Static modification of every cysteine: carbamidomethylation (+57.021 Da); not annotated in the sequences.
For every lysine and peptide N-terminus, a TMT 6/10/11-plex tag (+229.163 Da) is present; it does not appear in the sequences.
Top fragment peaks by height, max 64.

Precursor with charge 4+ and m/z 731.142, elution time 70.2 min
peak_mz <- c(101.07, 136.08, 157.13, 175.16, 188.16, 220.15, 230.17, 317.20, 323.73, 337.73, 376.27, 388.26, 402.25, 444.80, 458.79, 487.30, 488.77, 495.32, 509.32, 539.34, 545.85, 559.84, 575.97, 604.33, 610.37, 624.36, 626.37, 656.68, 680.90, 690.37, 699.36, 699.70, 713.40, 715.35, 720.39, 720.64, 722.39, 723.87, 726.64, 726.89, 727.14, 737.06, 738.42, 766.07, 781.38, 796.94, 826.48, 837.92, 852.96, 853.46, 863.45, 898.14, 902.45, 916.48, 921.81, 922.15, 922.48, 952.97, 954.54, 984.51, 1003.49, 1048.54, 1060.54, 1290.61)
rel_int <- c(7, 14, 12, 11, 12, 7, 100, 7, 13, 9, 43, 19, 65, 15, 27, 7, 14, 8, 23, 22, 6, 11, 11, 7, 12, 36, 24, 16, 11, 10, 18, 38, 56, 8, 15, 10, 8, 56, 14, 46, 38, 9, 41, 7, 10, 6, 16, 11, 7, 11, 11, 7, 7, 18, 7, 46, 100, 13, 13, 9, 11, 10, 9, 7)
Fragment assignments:
376.27,y1
539.34,y2
626.37,y3
713.40,y4
826.48,y5
954.54,y6
723.87,y10²⁺
781.38,y11²⁺
837.92,y12²⁺
902.45,y13²⁺
952.97,y14²⁺
1003.49,y15²⁺
317.20,b1
337.73,b2²⁺
402.25,b3²⁺
458.79,b4²⁺
509.32,b5²⁺
559.84,b6²⁺
624.36,b7²⁺
680.90,b8²⁺
738.42,b9²⁺
984.51,b13²⁺
1048.54,b14²⁺
715.35,y10-NH3²⁺
726.64,parent-H2O⁴⁺
726.89,parent-NH3⁴⁺
487.30,internal-KE
101.07,Q immonium
136.08,Y immonium
230.17,tag ion
727.14,parent-NH3⁴⁺ iso1
Leading candidate: SKELTTEIDNNIEQISSYK plus a sodium ion in place of a proton (+21.982 Da), site not determined (prob. 90%)
Protein: Keratin, type I cytoskeletal 10 (KRT10, P13645)
Position in protein: 344-362
Protein's organism: Homo sapiens
Neutral mass: 2920.539 Da

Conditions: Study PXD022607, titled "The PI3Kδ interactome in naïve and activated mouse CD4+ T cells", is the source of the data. Organism: Mus musculus. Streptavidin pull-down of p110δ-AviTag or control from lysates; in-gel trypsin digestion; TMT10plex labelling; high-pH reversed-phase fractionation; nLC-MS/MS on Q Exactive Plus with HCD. Proteolysis: trypsin. Acquired on Q Exactive Plus with HCD.